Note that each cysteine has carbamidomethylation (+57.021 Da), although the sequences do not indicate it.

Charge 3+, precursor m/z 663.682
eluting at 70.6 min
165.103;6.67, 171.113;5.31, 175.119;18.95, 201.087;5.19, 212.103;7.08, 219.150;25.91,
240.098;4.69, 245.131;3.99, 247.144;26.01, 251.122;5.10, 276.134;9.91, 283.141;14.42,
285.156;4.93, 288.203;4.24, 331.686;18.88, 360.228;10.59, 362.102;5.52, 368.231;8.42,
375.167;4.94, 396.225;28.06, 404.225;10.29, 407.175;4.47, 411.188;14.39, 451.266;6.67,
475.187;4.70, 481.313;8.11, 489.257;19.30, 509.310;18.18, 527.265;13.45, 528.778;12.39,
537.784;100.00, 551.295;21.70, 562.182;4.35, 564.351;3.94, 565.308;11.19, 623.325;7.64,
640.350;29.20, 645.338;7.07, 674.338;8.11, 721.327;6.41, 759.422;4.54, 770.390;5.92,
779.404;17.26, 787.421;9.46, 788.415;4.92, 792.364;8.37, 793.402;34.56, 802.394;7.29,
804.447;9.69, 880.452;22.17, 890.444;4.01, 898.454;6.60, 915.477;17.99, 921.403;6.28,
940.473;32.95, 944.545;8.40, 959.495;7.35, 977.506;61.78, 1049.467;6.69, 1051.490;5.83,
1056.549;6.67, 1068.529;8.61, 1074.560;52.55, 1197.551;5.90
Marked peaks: [(175.119, "y1"), (404.225, "y3"), (551.295, "y4"), (779.404, "y6"), (880.452, "y7"), (977.506, "y8"), (489.257, "y8(2+)"), (1074.560, "y9"), (537.784, "y9(2+)"), (396.225, "b4"), (509.310, "b5"), (640.350, "b6"), (787.421, "b7"), (915.477, "b8"), (959.495, "y8-18"), (1056.549, "y9-18"), (528.778, "y9-18(2+)"), (623.325, "b6-17"), (770.390, "b7-17"), (898.454, "b8-17"), (368.231, "a4"), (481.313, "a5"), (759.422, "a7"), (245.131, "IM internal"), (276.134, "FQ internal"), (283.141, "PAN internal"), (407.175, "MFQ internal"), (411.188, "PPTD internal"), (527.265, "PANIM internal"), (674.338, "PANIMF internal"), (788.415, "b7 iso1")]
Possible sequences:
1. LPANIMFQPPTDLFTQR - 99%
Residues the ladder does not order: L1-N4, D12-L13, T15-Q16
Probably co-isolated: VFIMDDAEQFMPNYLR (3+), giving b2 247.144, y2 288.203, b3 360.228, y3 451.266, y4 565.308, b6 721.327, b7 792.364, y6 793.402, b8 921.403, y7 940.473, b9 1049.467, y8 1068.529

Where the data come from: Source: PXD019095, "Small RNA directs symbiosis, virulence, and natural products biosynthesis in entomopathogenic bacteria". Biological source: Photorhabdus laumondii. The digest was prepared with trypsin. The spectra were recorded on Q Exactive.